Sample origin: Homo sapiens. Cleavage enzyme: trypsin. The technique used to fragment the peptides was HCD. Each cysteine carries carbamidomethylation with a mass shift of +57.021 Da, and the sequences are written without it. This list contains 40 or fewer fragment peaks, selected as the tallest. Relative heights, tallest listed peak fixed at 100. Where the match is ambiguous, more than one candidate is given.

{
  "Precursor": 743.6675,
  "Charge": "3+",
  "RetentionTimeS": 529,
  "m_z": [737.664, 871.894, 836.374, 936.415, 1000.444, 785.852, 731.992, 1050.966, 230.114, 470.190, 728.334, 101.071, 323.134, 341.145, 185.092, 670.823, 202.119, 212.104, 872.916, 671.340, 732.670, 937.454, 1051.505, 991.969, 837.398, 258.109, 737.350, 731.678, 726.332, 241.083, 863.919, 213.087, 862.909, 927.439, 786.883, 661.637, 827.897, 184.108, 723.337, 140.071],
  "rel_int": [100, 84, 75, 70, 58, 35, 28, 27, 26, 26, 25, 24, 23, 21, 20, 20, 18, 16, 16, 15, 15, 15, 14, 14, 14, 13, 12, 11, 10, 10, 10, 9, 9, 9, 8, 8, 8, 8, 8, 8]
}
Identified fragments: [(670.823, "y12^2+"), (728.334, "y13^2+"), (785.852, "y14^2+"), (836.374, "y15^2+"), (871.894, "y16^2+"), (936.415, "y17^2+"), (1000.444, "y18^2+"), (1050.966, "y19^2+"), (230.114, "b2"), (212.104, "b2-H2O"), (213.087, "b2-NH3"), (341.145, "b3-NH3"), (470.190, "b4-NH3"), (101.071, "a1"), (202.119, "a2"), (737.664, "precursor-H2O^3+"), (258.109, "int. QE")]
Rank 1: QTQEATN[+0.9840]DQNRGTETHGQGR [90%]
Calculated mass: 2227.9802 Da; Mass error: +0.2 ppm; Matched intensity: 69%; Source protein: Cornulin (CRNN, Q9UBG3); Neutral mass: 2227.981 Da; Order not shown by the fragments: Q9-R20